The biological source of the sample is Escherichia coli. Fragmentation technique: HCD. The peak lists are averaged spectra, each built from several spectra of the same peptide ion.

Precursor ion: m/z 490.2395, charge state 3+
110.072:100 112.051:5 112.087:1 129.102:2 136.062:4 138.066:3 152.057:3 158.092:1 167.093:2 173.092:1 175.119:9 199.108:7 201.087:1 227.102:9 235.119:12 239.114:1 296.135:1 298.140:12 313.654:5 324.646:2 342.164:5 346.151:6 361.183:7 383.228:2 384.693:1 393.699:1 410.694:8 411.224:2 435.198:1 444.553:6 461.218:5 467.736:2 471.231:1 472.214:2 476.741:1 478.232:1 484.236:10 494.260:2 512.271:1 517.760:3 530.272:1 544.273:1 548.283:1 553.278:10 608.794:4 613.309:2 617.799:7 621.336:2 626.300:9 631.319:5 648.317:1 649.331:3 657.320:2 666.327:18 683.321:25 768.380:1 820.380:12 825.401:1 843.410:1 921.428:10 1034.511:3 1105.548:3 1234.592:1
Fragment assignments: {"175.119": "y1 +R", "361.183": "y3 +GE", "626.300": "y5 +HQ", "313.654": "y5(2+)", "683.321": "y6 +G", "342.164": "y6(2+)", "820.380": "y7 +H", "410.694": "y7(2+)", "921.428": "y8 +T", "461.218": "y8(2+)", "1034.511": "y9 +L", "517.760": "y9(2+)", "1105.548": "y10 +A", "553.278": "y10(2+)", "1234.592": "y11 +E", "617.799": "y11(2+)", "666.327": "y12(2+) +P", "444.553": "y12(3+)", "235.119": "b2 +HP", "435.198": "b4 +EA", "548.283": "b5 +L", "649.331": "b6 +T", "393.699": "b7(2+) +H", "843.410": "b8 +G", "158.092": "y1-NH3", "471.231": "y4-H2O", "472.214": "y4-NH3", "544.273": "y10-H2O(2+)", "608.794": "y11-H2O(2+)", "657.320": "y12-H2O(2+)", "346.151": "b3-H2O", "530.272": "b5-H2O", "631.319": "b6-H2O", "768.380": "b7-H2O", "384.693": "b7-H2O(2+)", "825.401": "b8-H2O", "621.336": "a6", "484.236": "precursor-H2O(3+)", "173.092": "internal-EA-CO", "199.108": "internal-PE-CO", "201.087": "internal-EA", "227.102": "internal-PE", "239.114": "internal-TH", "296.135": "internal-THG", "298.140": "internal-PEA", "411.224": "internal-PEAL", "512.271": "internal-PEALT", "110.072": "imm(H)", "112.087": "imm(R-NH3)"}
Sequence: HPEALTHGHQGER
ID confidence: confident, 99%
Molecular formula: C61H93N23O20
Calculated monoisotopic mass: 1467.6967 Da
Explained intensity: 91%
From protein: Transcriptional repressor PifC (pifC, P10030)
Location: 291-303
Stretches of unproven order: H9-Q10, G11-E12